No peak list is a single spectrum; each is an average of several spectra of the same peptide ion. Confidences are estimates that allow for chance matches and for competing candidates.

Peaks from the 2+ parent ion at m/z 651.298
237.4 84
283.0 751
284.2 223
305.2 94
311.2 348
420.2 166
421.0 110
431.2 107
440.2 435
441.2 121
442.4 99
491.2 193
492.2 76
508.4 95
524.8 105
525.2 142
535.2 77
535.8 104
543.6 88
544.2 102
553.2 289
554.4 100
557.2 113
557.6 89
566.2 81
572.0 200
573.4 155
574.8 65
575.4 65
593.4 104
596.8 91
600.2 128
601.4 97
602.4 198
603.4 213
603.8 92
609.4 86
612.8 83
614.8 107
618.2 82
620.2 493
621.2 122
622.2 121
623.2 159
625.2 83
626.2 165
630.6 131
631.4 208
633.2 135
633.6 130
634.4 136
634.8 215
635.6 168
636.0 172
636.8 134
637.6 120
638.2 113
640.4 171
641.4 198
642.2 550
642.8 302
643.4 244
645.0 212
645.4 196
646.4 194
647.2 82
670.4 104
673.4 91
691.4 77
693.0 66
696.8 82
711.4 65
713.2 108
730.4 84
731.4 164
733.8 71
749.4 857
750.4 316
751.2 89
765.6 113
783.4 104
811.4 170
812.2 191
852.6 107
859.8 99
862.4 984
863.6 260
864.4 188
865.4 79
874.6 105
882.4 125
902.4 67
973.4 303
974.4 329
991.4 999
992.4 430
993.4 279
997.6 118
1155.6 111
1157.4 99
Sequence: YFEIEEADGTK
Confidence: 99%
Modifications: none
Elemental formula: C58H84N12O22
Calculated mass: 1300.5823 Da
Share of listed intensity explained: 44%
Backbone bonds with an ion: 8 of 10
Peak annotations: 283.0 = a2+, 305.2 = y3+, 311.2 = b2+, 420.2 = y4+, 440.2 = b3+, 441.2 = b3+ isotope, 491.2 = y5+, 492.2 = y5+ isotope, 525.2 = a4+, 535.2 = b4-H2O+, 553.2 = b4+, 620.2 = y6+, 621.2 = y6+ isotope, 642.2 = precursor-H2O++, 749.4 = y7+, 750.4 = y7+ isotope, 811.4 = b6+, 862.4 = y8+, 863.6 = y8+ isotope, 882.4 = b7+, 991.4 = y9+, 992.4 = y9+ isotope, 1155.6 = b10+

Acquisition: Organism of origin: Danio rerio. How were the ions fragmented? By CID. Low-resolution MS/MS; allow 0.5 m/z on fragment masses.